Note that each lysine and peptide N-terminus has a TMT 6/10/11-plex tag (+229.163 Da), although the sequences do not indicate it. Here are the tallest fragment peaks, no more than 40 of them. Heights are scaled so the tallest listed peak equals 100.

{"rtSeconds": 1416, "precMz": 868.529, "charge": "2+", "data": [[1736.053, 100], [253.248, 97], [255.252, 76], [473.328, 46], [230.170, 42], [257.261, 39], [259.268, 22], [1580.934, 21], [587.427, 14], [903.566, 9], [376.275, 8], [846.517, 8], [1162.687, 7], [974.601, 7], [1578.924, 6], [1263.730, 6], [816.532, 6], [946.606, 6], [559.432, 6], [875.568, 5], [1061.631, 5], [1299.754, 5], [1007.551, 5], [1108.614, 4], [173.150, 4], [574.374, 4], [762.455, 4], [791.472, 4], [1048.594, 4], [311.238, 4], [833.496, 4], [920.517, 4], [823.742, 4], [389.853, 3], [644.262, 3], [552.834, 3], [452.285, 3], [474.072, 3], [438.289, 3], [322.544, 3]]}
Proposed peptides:
  KTQSASTTPK: confident
Theoretical neutral mass: 1735.0448 Da
Bond coverage: 8 of 9
From protein: Histone H2A (KIW84_057372, A0A9D4X0V2)
Order not shown by the fragments: T2-Q3
Peak annotations:
1736.053 → precursor
473.328 → y2
230.170 → whole tag
587.427 → b1
903.566 → b4
376.275 → y1
1162.687 → b7
974.601 → b5
1263.730 → b8
816.532 → b3
946.606 → a5
559.432 → a1
875.568 → a4
1061.631 → b6
574.374 → y3
762.455 → y5
833.496 → y6
920.517 → y7

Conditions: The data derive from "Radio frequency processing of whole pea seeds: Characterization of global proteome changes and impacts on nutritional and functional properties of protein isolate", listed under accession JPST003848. Sample organism: Lathyrus oleraceus subsp. oleraceus. Recorded for this sample: material: seed protein isolate. The proteins had been digested by trypsin. The mass spectrometer used for acquisition was Q Exactive.